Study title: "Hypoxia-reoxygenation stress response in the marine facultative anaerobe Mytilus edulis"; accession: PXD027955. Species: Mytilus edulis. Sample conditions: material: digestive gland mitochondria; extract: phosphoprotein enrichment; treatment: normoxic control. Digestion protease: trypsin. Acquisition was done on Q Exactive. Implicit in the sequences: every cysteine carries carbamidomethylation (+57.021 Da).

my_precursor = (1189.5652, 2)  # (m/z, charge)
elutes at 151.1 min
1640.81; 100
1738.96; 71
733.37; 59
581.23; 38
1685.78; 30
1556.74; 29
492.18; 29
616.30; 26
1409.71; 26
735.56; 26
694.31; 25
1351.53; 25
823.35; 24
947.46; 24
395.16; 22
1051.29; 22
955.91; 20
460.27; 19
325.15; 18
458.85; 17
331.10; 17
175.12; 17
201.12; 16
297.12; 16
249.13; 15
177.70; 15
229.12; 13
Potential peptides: {"EQHDALEFFNSLVDSADEALK": 0.90}
PTMs: none; Elemental formula: C104H156N26O38; Calculated mass: 2377.1074 Da; Precursor mass error: +3.6 ppm; Intensity explained: 32%; Bond coverage: 7 of 20; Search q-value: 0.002; Organism: Mytilus edulis; Order not fixed by the main ion series: E1-H3, D4-A5, F8-L12, V13-D14, S15-D17, E18-K21
Peak assignments: 395.16 [b3], 460.27 [y4], 492.18 [b4-18], 581.23 [b5], 694.31 [b6], 733.37 [y7], 823.35 [b7], 947.46 [y9]